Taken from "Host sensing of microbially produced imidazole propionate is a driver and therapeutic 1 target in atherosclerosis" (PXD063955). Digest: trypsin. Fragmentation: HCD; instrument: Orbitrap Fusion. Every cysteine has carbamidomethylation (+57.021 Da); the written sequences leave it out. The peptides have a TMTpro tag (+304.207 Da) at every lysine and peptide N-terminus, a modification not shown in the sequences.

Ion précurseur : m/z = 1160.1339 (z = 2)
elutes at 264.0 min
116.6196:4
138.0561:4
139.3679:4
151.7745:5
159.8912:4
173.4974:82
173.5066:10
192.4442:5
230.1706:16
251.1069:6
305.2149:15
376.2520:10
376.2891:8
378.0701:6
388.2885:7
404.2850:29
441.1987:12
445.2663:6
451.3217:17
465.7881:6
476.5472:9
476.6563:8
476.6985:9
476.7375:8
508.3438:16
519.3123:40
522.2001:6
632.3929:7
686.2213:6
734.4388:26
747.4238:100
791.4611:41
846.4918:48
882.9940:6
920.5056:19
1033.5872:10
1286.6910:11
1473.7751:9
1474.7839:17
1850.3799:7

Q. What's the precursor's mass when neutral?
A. The calculation (m/z − 1.00728) × 2 returns 2318.253 Da.

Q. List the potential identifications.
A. {"VDIDVPDLDIEGPEGK": "very high, 99%"}

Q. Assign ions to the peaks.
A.
305.21 → intact tag
376.29 → a1
404.29 → b1
441.20 → PDLD internal
451.32 → y1
508.34 → y2
519.31 → b2
632.39 → b3
734.44 → y4
747.42 → b4
791.46 → y5
846.49 → b5
920.51 → y6
1033.59 → y7
1286.69 → b9
1473.78 → y11

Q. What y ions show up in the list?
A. y1, y2, y4, y5, y6, y7 and y11.

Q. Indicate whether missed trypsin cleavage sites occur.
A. Zero.

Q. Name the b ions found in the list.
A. b1, b2, b3, b4, b5 and b9.

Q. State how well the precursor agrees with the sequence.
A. From the calculated m/z, 1160.1324, an error of +1.3 ppm follows.